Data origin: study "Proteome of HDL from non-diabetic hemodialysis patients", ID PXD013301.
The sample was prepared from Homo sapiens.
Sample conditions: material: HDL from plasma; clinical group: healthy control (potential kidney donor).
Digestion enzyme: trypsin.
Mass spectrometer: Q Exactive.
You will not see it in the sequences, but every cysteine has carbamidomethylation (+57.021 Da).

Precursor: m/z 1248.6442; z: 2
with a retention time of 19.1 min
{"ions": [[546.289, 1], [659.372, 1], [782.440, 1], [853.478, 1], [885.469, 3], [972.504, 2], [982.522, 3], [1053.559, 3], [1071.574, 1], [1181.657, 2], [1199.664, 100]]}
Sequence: no peptide assigned
Neutral mass: 2495.274 Da